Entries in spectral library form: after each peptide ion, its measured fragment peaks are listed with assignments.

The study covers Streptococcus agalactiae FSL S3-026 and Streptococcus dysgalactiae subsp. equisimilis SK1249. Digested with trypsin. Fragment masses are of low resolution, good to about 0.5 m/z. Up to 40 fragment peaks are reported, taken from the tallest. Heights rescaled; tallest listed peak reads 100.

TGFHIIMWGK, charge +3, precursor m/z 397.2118
159.04 9
261.21 2 y4++
264.77 2
278.70 6 b5++
285.11 2
300.19 2
312.28 4
317.78 3 y5++
321.34 21
326.31 6 b6-H2O++
335.15 8 b6++
335.90 4
362.13 2
374.39 10 y6++
375.35 2
377.03 2
378.07 3
379.12 3
380.20 2
381.26 2
383.00 5
385.67 4
386.61 3
390.15 8 y3
443.14 13 b4
444.11 3 b4 13C
516.50 100 y8++
517.45 19
518.33 2
521.30 21 y4
522.29 8
523.35 2
530.53 2
545.03 100 y9++
545.94 27
546.95 2
556.35 2 b5
634.36 9 y5
635.35 3 y5 13C
747.49 2 y6
Certainty: very strong, 98%